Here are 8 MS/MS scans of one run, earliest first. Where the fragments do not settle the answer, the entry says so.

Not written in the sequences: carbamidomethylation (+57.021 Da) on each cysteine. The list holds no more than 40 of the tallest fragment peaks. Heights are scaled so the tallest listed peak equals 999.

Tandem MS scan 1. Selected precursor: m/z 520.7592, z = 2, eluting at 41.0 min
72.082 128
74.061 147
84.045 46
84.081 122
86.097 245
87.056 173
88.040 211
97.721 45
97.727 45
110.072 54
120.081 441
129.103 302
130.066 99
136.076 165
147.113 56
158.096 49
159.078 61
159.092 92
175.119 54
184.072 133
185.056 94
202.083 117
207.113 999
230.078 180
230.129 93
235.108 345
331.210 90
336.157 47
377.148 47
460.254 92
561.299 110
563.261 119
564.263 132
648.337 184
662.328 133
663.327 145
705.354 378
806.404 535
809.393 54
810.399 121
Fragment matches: y1 175.119 | y3 331.210 | y4 460.254 | y5 561.299 | y6 648.337 | y7 705.354 | y8 806.404 | b2 235.108 | b3 336.157 | a2 207.113 | TG internal 159.078 | imm(V) 72.082 | imm(T) 74.061 | imm(E-H2O) 84.045 | imm(F) 120.081
Proposed peptide: SFTGSTEVGR
Probability correct: 99%
Theoretical neutral mass: 1039.4934 Da | Error: +10.0 ppm | Explained intensity: 55% | Peptide ends: one end was not made by the enzyme

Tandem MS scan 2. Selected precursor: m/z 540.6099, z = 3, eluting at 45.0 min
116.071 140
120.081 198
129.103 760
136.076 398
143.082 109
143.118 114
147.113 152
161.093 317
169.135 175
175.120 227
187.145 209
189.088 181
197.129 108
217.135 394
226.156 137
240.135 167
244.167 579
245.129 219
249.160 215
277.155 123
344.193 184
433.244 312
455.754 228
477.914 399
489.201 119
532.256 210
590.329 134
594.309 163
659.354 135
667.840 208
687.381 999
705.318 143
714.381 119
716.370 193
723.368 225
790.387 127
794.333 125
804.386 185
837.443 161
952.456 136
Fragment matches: y1 175.120 | y6 590.329 | y7 687.381 | y7²⁺ 344.193 | y11²⁺ 594.309 | y12²⁺ 667.840 | y13²⁺ 716.370 | y13³⁺ 477.914 | b2 189.088 | a2 161.093 | PFED internal 489.201 | imm(F) 120.081
Proposed peptide: TSPFEDQKPGTSGLR
Probability correct: 90%
Theoretical neutral mass: 1618.7951 Da | Error: +7.9 ppm | Explained intensity: 35% | Peptide ends: one end was not made by the enzyme

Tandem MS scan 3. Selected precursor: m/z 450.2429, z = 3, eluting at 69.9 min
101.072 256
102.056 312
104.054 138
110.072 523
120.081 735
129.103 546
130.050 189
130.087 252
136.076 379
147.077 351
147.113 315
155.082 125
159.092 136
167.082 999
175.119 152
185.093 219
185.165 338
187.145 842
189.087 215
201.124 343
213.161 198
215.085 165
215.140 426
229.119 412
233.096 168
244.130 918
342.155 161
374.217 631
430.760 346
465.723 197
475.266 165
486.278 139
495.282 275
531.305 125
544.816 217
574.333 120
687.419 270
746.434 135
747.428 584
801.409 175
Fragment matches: y1 147.077 | y2 244.130 | y6 747.428 | y6²⁺ 374.217 | y7²⁺ 430.760 | y8²⁺ 495.282 | y9²⁺ 544.816 | y1-NH3 130.050 | y8-H2O²⁺ 486.278 | a1 102.056 | a2 233.096 | imm(Q) 101.072 | imm(M) 104.054 | imm(H) 110.072
Proposed peptide: EMVELPLRHPQ
Probability correct: 99%
Theoretical neutral mass: 1347.6969 Da | Error: +7.4 ppm | Explained intensity: 38% | Peptide ends: one end was not made by the enzyme

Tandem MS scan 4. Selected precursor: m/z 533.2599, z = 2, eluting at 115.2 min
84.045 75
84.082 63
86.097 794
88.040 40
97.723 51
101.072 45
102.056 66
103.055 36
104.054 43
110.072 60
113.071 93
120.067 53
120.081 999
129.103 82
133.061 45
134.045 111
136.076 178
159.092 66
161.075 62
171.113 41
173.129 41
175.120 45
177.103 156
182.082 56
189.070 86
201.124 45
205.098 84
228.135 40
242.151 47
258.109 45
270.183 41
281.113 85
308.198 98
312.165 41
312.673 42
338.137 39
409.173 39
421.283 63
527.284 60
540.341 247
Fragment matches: y1 134.045 | y2 281.113 | y3 338.137 | y4 409.173 | b2 189.070 | a2 161.075 | GF-CO internal 177.103 | GF internal 205.098 | AGV internal 228.135 | LAG internal 242.151 | GVL internal 270.183 | imm(L/I) 86.097 | imm(D) 88.040 | imm(M) 104.054 | imm(F) 120.081
Proposed peptide: GMAGAGVLAGFD
Probability correct: 45%

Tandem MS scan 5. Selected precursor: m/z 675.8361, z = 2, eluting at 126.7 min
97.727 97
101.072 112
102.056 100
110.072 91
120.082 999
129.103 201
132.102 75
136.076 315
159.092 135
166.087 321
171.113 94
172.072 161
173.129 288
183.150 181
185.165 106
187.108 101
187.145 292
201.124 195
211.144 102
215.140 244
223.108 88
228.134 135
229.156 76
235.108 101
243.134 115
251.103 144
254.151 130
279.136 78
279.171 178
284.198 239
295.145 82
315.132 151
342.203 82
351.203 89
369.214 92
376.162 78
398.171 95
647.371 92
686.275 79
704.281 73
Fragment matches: y1 166.087 | y2 279.171 | y6 647.371 | b2 172.072 | b7 704.281 | b7-H2O 686.275 | PIAS internal 369.214 | imm(E) 102.056 | imm(F) 120.082
Proposed peptide: GNETSTNPIASIF
Probability correct: 75%

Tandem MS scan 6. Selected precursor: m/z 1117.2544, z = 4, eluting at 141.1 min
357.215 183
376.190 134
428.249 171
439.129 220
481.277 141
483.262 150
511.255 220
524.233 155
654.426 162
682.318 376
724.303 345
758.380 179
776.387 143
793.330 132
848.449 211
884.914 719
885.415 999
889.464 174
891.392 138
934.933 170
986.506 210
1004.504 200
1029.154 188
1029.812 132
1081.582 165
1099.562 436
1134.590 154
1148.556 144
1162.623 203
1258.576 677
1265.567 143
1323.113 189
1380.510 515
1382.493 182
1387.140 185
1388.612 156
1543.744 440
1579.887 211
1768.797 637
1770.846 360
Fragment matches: y8 848.449 | y24²⁺ 1387.140 | b5 524.233 | b7 724.303 | b12 1380.510 | b8-H2O 793.330
Proposed peptide: HSPMAAESMCYDPTIEDSFDDILAEEEKLCMPSAEGFIK at M+2
Probability correct: 60%

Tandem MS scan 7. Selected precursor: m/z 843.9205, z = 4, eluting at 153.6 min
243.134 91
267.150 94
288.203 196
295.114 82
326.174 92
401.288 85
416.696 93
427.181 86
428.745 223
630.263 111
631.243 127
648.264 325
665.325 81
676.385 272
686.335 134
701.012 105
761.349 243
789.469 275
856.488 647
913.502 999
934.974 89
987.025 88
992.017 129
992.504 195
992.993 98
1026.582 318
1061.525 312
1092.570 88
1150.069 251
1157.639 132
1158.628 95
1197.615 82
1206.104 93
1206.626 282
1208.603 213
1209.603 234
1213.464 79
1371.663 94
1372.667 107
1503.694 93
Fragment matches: y2 288.203 | y3 401.288 | y5 676.385 | y6 789.469 | y15²⁺ 934.974 | y16²⁺ 992.504 | y18²⁺ 1092.570 | y19²⁺ 1150.069 | y20²⁺ 1206.626 | y20-H2O²⁺ 1197.615 | b13-H2O 1371.663 | b13-NH3 1372.667 | b13-H2O²⁺ 686.335
Proposed peptide: KAFDDAIAELDSLN[Deamidated]EDQYKDSTLIM[Oxidation]QLLR
Probability correct: 70%
Alternative assignments: KAFDDAIAELDSLNEDQYKDSTLIM[Oxidation]QLLR at M+1 - 5%
Either deamidation, or the instrument picked a heavier isotope.

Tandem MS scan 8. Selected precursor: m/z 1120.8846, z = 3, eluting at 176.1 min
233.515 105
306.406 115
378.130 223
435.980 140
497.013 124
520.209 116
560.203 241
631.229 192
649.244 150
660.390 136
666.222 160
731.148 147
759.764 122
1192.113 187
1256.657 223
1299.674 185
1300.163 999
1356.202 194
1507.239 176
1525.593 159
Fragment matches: y5 660.390 | y22²⁺ 1299.674 | y23²⁺ 1356.202 | b6 649.244 | b5-H2O 560.203 | b6-H2O 631.229 | FDD internal 378.130
Proposed peptide: EAFDDAISELDSLQEESYKDSTLIMQLLR at M+1
Probability correct: 30%
Alternative assignments: EAFDDAISELDSLQ[Deamidated]EESYKDSTLIMQLLR - 25%
Either deamidation, or the instrument picked a heavier isotope.

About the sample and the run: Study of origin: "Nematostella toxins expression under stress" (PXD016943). The sample is from Nematostella vectensis. The peptides result from digestion with trypsin. Instrument: Q Exactive (fragmentation by HCD).